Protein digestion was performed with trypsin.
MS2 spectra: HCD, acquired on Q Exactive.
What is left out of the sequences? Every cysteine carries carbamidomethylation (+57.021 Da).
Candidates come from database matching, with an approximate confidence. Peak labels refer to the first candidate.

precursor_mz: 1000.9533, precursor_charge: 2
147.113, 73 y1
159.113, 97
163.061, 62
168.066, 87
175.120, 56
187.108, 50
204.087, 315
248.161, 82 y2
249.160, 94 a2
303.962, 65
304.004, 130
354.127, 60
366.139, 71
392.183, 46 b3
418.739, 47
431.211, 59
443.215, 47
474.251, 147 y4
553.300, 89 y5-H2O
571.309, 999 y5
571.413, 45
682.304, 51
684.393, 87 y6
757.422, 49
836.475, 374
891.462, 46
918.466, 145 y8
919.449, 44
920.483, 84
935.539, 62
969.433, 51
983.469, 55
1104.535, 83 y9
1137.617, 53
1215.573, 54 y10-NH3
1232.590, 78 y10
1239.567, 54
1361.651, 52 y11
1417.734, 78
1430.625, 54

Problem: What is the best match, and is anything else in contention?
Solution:
- YLDM[+15.9949]TEQWSM[+15.9949]LPPETK: firm, 99%

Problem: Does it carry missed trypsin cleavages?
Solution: Zero missed sites.

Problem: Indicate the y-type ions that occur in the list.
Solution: y1, y2, y4, y5, y6, y8, y9, y10 and y11.

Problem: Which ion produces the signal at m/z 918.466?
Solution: Ion y8 is the peak at m/z 918.466: the last 8 residues (SMLPPETK), charge 1+.